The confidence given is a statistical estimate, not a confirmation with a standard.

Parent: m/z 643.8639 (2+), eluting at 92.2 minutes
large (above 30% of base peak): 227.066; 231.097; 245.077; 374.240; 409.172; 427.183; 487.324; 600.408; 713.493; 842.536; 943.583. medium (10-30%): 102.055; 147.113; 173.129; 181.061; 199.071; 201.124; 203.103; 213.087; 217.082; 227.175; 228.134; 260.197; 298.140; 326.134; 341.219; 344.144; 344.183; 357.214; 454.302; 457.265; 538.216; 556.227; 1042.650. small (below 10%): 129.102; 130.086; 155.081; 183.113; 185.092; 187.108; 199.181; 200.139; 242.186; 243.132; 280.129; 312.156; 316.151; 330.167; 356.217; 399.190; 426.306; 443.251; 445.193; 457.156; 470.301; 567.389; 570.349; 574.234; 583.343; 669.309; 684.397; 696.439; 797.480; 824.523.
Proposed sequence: EDVTEIILNIK (prob. 0.99)
Mods: none; Molecular formula: C57H99N13O20; Monoisotopic mass: 1285.7129 Da; Mass error: +0.2 ppm; Backbone bonds with an ion: 9 of 10; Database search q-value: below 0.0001; Precursor neutral mass: 1285.713 Da; Order taken from the database: E1-D2
Ion assignments: y1+ 147.113, y2+ 260.197, y3+ 374.240, y4+ 487.324, y5+ 600.408, y6+ 713.493, y7+ 842.536, y8+ 943.583, y9+ 1042.650, b2+ 245.077, b3+ 344.144, b4+ 445.193, b5+ 574.234, y1-H2O+ 129.102, y1-NH3+ 130.086, y2-H2O+ 242.186, y3-NH3+ 357.214, y4-NH3+ 470.301, y7-H2O+ 824.523, b2-H2O+ 227.066, b3-H2O+ 326.134, b4-H2O+ 427.183, b5-H2O+ 556.227, b6-H2O+ 669.309, a1+ 102.055, a2+ 217.082, a3+ 316.151, int(VT-CO) 173.129, int(VT-H2O) 183.113, int(II-CO) 199.181, int(LN-CO) 200.139, int(VT) 201.124, int(TE-CO) 203.103, int(TE-H2O) 213.087, int(II) 227.175, int(LN) 228.134, int(TE) 231.097, int(EI) 243.132, int(VTE-H2O) 312.156, int(VTE) 330.167, int(ILN) 341.219, int(TEI) 344.183, int(EII) 356.217, int(VTEI) 443.251, int(IILN) 454.302, int(TEII) 457.265

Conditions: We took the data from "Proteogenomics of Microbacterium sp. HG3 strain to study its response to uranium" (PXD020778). Sample organism: Microbacterium sp. Sample conditions: strain: HG3. The protease here was trypsin. MS used: Q Exactive HF.